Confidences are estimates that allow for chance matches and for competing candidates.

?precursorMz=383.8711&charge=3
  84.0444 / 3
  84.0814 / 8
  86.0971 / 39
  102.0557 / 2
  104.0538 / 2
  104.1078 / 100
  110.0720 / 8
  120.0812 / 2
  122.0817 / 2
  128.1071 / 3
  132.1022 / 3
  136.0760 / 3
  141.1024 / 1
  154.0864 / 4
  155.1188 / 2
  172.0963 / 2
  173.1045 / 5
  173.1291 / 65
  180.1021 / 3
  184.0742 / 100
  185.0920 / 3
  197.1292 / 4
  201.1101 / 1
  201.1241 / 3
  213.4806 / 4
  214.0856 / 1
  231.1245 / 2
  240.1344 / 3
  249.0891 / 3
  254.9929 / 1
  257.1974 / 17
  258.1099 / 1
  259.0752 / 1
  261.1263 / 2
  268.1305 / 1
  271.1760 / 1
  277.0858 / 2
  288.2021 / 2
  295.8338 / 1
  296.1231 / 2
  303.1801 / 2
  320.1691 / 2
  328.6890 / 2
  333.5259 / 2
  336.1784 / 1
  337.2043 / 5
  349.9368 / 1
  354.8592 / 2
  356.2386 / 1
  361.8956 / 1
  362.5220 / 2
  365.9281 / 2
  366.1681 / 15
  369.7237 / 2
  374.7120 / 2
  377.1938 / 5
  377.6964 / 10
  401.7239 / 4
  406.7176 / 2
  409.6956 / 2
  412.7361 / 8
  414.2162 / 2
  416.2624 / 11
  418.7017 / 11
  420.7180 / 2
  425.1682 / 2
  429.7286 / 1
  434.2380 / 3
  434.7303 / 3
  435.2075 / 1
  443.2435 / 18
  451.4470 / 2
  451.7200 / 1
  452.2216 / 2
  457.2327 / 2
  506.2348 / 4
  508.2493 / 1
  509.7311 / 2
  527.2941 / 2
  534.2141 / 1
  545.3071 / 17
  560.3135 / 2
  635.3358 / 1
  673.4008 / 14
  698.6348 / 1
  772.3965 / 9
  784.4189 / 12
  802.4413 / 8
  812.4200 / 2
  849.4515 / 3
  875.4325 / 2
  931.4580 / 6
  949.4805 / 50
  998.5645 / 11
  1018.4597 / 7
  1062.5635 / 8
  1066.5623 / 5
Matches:
* SLM[+15.9949]EKEQRL [99%]
Modified residues: oxidation on M3; Elemental formula: C47H84N14O17S; Precursor error: +4.8 ppm; Bonds covered: 8 of 8; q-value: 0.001; Stretches of unproven order: none
Annotation: 84.04 = immonium E-H2O | 84.08 = immonium K-NH3 | 86.10 = immonium L/I | 102.06 = immonium E | 104.05 = immonium M | 132.10 = y1+ | 173.13 = a2+ | 201.12 = b2+ | 271.18 = y2-NH3+ | 288.20 = y2+ | 328.69 = y5-NH3++ | 337.20 = y5++ | 354.86 = y8+++ | 401.72 = y6++ | 416.26 = y3+ | 527.29 = y4-H2O+ | 545.31 = y4+ | 673.40 = y5+ | 802.44 = y6+ | 949.48 = y7+ | 998.56 = y8-CH4SO+ | 1062.56 = y8+

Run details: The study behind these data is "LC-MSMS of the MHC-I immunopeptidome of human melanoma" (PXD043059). Sample: Homo sapiens. Conditions of this sample: extract: MHC class I immunoprecipitated peptides. The peptides were analyzed without enzymatic digestion. Mass spectrometer used: orbitrap.